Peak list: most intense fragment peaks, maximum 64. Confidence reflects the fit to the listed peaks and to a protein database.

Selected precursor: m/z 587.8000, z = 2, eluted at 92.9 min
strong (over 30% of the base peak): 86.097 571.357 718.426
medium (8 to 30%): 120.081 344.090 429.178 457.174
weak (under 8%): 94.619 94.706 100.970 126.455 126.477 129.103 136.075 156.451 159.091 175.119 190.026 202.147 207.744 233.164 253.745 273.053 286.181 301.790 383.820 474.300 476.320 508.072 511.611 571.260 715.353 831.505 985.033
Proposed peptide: C(+39.99)EALFPSVLR
Estimated confidence: 0.75
Could also be: something else - 0.25
Neutral mass: 1173.585 Da
Ion assignments: imm L/I (86.097), imm F (120.081), y1 (175.119), b2 (273.053), y5^2 (286.181), b3 (344.090), a4 (429.178), b4 (457.174), y4 (474.300), y5 (571.357), y6 (718.426), y7 (831.505)

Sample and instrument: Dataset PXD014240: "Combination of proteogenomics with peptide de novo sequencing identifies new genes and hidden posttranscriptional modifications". Derived from Sordaria macrospora. Sample conditions: strain: R19027 (wild type); genotype: wild type; genome: PRJNA391581; material: mycelium; time: 7 days; medium: BMM liquid medium; method: trypsin digestion, pH 8. Enzyme used for proteolysis: trypsin.